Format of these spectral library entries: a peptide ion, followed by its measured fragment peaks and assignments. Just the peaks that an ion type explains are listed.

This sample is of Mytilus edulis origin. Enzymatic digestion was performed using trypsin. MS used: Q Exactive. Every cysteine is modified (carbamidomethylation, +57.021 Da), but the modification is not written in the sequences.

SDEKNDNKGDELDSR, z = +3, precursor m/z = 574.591
```text
175.070/0.122 a2
175.118/0.112 y1
203.066/0.214 b2
217.081/0.030 internal DE-CO
230.076/0.041 internal ND
245.075/0.038 internal DE
262.150/1.000 y2
377.177/0.120 y3
442.198/0.029 b4-H2O
451.713/0.027 y8-NH3 2+
460.223/0.089 y8 2+
487.212/0.071 internal DEKN
490.261/0.168 y4
517.246/0.037 y9 2+
565.763/0.109 y10-H2O 2+
566.255/0.034 y10-NH3 2+
601.287/0.044 y5-H2O
619.301/0.345 y5
623.265/0.032 y11-NH3 2+
631.787/0.137 y11 2+
689.266/0.131 b6
695.824/0.070 y12 2+
696.326/0.072 y12 2+ isotope
734.326/0.239 y6
751.838/0.030 y13-NH3 2+
791.350/0.832 y7
919.447/0.372 y8
1033.490/0.033 y9
```
Posterior probability: 0.99

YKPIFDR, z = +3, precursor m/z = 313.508
```text
70.065/0.516 imm. P
84.081/0.544 imm. K-NH3
86.097/0.396 imm. L/I
112.087/0.048 imm. R-NH3
120.081/1.000 imm. F
136.075/0.857 imm. Y
158.092/0.093 y1-NH3
175.118/0.713 y1
183.149/0.281 internal PI-CO
211.144/0.060 internal PI
219.109/0.039 y3 2+
226.154/0.065 internal KP
273.118/0.110 y2-NH3
275.139/0.086 b2-NH3
290.145/0.424 y2
292.165/0.075 b2
324.178/0.071 y5 2+
388.224/0.056 y6 2+
437.213/0.540 y3
550.296/0.099 y4
647.349/0.246 y5
```
Posterior probability: 0.99

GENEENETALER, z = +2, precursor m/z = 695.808
```text
102.055/0.231 imm. E
159.076/0.307 a2
175.118/0.620 y1
187.071/0.341 b2
216.097/0.180 internal EN-CO
226.081/0.269 internal EN-H2O
244.094/0.346 internal EN
301.114/0.156 b3
304.161/0.223 y2
373.135/0.116 internal ENE
417.244/0.320 y3
488.281/0.393 y4
589.329/0.734 y5
700.362/0.122 y6-H2O
718.373/0.489 y6
815.388/0.142 y7-NH3
832.414/1.000 y7
943.446/0.200 y8-H2O
961.456/0.791 y8
1072.494/0.164 y9-H2O
1073.478/0.111 y9-NH3
1090.497/0.348 y9
1204.538/0.238 y10
```
Posterior probability: 0.99

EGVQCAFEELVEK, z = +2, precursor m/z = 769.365
```text
120.081/0.435 imm. F
129.102/0.357 y1-H2O
130.086/0.124 y1-NH3
147.112/0.174 y1
169.060/0.101 b2-H2O
187.071/0.242 b2
213.159/0.053 internal LV
228.133/0.057 internal VQ
249.123/1.000 internal FE-CO
258.144/0.165 a3
268.128/0.119 b3-H2O
276.155/0.126 y2
277.118/0.061 internal FE
285.155/0.108 internal GVQ
286.139/0.061 b3
375.223/0.112 y3
396.186/0.123 b4-H2O
488.308/0.117 y4
617.348/0.058 y5
617.789/0.131 y10-H2O 2+
746.390/0.165 y6
893.464/0.243 y7
1124.531/0.291 y9
1235.557/0.132 y10-NH3
```
Posterior probability: 0.99